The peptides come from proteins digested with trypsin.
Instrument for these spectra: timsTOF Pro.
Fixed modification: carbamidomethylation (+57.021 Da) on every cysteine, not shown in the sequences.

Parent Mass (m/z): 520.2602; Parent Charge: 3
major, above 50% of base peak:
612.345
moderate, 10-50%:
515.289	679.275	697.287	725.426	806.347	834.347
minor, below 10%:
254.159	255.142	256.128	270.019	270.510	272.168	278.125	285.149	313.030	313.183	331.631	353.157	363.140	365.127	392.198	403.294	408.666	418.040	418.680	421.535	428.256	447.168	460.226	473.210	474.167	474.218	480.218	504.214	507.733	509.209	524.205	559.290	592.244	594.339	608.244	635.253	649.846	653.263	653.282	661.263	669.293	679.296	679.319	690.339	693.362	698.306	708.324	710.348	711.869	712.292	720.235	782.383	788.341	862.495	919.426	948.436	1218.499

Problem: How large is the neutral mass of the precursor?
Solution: By the relation M = (m/z − 1.00728) × 3, M is 1557.759 Da.

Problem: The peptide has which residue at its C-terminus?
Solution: Residue: arginine (R).

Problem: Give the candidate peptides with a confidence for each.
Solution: HGGEQTSHIPSGVPR [confident, 99%]

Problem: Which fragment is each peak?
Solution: 272.17 [y2+] | 428.26 [y4+] | 515.29 [y5+] | 612.35 [y6+] | 725.43 [y7+] | 862.50 [y8+] | 509.21 [b5+] | 697.29 [b7+] | 834.35 [b8+] | 474.22 [b9++] | 254.16 [y2-H2O+] | 255.14 [y2-NH3+] | 594.34 [y6-H2O+] | 363.14 [b4-H2O+] | 592.24 [b6-H2O+] | 679.28 [b7-H2O+] | 408.67 [b8-H2O++] | 669.29 [a7+] | 806.35 [a8+]